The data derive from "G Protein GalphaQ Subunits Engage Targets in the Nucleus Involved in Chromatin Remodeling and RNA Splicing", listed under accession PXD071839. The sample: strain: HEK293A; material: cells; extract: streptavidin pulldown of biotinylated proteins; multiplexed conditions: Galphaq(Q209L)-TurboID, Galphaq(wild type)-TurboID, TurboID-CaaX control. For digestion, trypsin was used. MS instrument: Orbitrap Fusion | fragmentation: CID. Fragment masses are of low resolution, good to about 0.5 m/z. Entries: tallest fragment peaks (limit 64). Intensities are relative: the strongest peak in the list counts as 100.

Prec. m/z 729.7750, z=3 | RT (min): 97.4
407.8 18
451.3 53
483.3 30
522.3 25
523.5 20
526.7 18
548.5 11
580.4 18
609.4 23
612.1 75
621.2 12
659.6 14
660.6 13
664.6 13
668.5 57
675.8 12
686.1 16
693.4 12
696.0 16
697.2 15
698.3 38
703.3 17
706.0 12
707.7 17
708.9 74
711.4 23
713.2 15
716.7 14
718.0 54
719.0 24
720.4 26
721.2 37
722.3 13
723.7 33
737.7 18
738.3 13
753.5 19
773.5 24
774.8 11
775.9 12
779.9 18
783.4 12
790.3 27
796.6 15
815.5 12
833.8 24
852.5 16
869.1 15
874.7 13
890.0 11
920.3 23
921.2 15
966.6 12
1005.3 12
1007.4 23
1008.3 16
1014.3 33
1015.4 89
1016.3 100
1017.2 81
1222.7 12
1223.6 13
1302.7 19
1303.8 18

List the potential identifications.
[TMTpro]-LK[TMTpro]DSAVLDQSAK[TMTpro], 0.99

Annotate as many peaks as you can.
451.3 y1, 522.3 y2, 609.4 y3, 852.5 y5, 668.5 b7++, 790.3 b9++, 833.8 b10++, 869.1 b11++, 720.4 y4-NH3, 483.3 y6++ or b3++, 612.1 b6++ or y9++, 1222.7 y9 or b6, 723.7 parent-H2O+++

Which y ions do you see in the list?
y1, y2, y3 and y5.

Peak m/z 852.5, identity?
The signal at m/z 852.5 corresponds to y5, namely the last 5 residues (DQSAK), charge 1+.